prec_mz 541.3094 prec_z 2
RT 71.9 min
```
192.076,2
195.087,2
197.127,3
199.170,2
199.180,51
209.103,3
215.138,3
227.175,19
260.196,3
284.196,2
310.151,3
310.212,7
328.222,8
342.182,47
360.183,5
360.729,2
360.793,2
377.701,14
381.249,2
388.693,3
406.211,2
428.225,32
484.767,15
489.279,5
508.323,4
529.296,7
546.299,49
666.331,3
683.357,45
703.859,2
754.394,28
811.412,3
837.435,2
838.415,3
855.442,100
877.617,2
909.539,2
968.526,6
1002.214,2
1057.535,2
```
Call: LLTTMIYAR
Confidence: 90%
Mods: none; Calculated monoisotopic mass: 1080.6002 Da; Precursor mass error: +3.8 ppm; Cleavages seen: 3 of 8; Source protein: Transcriptional regulator MraZ (mraZ, Q8KGC5); Taxon: Chlorobaculum tepidum; Neutral mass: 1080.604 Da; Residues the ladder does not order: T4-R9
Peak identities: internal LT-H2O = 197.127 | a2 = 199.180 | internal LT = 215.138 | b2 = 227.175 | b3-H2O = 310.212 | b3 = 328.222 | y6^2 = 377.701 | y7^2 = 428.225 | y8^2 = 484.767 | y6 = 754.394 | y7-H2O = 837.435 | y7-NH3 = 838.415 | y7 = 855.442 | y8 = 968.526

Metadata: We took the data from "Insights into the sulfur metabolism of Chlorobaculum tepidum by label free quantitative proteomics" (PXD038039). Biological source: Chlorobaculum tepidum TLS. The enzyme used for digestion was trypsin. Fragmentation type: HCD.